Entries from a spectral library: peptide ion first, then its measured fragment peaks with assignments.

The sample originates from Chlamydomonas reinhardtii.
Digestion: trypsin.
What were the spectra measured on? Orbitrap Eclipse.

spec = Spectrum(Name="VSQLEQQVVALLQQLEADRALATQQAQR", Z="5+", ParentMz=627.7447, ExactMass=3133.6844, mass=np.array([181.508, 181.513, 182.188, 242.150, 329.876, 338.082, 358.823, 374.215, 407.209, 419.033, 442.745, 489.951, 502.273, 541.920, 557.293, 603.982, 605.331, 664.855, 685.351, 708.724, 709.387, 727.662, 729.377, 731.379, 741.745, 785.918, 813.409, 849.947, 881.818, 896.947, 905.462, 912.481, 913.478, 913.978, 971.020, 1082.587, 1314.242, 1609.646, 1661.427, 1921.950]), i=np.array([28, 100, 9, 12, 9, 9, 9, 10, 12, 11, 15, 10, 22, 9, 10, 13, 9, 22, 15, 11, 11, 12, 47, 12, 14, 26, 17, 35, 11, 12, 16, 10, 12, 25, 20, 9, 10, 11, 11, 10]), ann=["", "", "", "internal QL", "", "", "", "y3", "", "", "", "", "y4", "", "b5", "", "", "y12++", "b6", "y19+++", "", "", "y13++", "y6", "y20+++", "y14++", "b7", "y15++", "", "", "y16-NH3++", "b8", "", "y16++", "", "b10", "", "", "", ""])
Reliability: 99%

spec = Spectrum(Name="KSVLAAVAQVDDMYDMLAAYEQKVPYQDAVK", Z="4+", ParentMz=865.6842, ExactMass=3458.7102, mass=np.array([181.516, 200.103, 299.172, 370.737, 379.251, 410.715, 428.286, 434.766, 484.300, 499.324, 529.225, 570.361, 599.328, 669.430, 734.376, 734.880, 740.466, 757.491, 769.896, 804.393, 805.414, 820.420, 861.958, 868.524, 919.489, 927.477, 967.595, 984.989, 1066.522, 1082.621, 1132.041, 1189.556, 1197.646, 1238.564, 1247.069, 1296.604, 1328.689, 1352.118, 1361.133, 1538.784]), i=np.array([62, 15, 7, 19, 7, 8, 8, 17, 16, 21, 10, 35, 23, 64, 10, 11, 28, 7, 18, 8, 35, 100, 13, 58, 15, 24, 9, 47, 74, 8, 15, 22, 21, 15, 51, 43, 20, 7, 8, 8]), ann=["", "internal AQ", "internal VAQ", "b8++", "", "y7++", "b4", "b9++", "b10++", "b5", "", "b6", "b12++", "b7", "y12++", "y12++ isotope", "b8", "", "y13++", "", "y14++", "y7", "y15++", "b9", "y8", "y16++", "b10", "y17++", "y18++", "b11", "y19++", "y20++", "b12", "y21-NH3++", "y21++", "y22++", "b13", "y23-NH3++", "", "y13"])
Reliability: 99%